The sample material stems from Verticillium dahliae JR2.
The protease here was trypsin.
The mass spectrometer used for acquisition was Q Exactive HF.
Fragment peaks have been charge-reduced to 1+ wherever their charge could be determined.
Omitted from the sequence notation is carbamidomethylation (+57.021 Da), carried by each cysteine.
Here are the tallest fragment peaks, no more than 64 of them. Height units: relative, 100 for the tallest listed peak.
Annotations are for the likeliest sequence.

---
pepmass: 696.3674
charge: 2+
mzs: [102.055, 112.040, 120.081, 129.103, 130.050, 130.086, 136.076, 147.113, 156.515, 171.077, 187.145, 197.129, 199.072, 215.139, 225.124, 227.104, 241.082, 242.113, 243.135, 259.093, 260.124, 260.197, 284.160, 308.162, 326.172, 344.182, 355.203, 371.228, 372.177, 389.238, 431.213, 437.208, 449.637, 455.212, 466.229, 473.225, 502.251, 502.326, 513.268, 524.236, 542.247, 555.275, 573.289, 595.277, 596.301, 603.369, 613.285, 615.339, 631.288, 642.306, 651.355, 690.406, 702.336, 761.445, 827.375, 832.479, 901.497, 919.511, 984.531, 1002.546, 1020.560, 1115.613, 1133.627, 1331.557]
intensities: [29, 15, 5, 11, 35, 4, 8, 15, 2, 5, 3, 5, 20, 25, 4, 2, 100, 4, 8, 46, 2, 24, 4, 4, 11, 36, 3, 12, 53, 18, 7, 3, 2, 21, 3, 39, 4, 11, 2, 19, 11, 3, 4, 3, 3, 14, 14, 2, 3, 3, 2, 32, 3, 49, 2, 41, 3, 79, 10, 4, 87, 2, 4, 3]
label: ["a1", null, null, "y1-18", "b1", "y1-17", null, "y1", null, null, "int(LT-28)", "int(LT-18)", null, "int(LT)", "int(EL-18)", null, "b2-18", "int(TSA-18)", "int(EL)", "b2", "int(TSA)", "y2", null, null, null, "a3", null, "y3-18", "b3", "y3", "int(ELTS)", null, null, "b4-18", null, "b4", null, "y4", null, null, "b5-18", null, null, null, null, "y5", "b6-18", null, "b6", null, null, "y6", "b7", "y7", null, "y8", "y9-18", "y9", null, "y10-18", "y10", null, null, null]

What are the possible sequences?
[Acetyl]-SELTSAASTLELK
Estimated confidence: 99%

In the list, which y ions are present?
y1, y2, y3, y4, y5, y6, y7, y8, y9 and y10.

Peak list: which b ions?
b1, b2, b3, b4, b6 and b7.

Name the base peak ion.
m/z 241.082 is due to b2-18, that is, the first 2 residues (SE), charge 1+ after loss of water.

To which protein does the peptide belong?
Glucose-6-phosphate 1-dehydrogenase (BJF96_g4706, A0A2J8CK83), residues 2 to 14.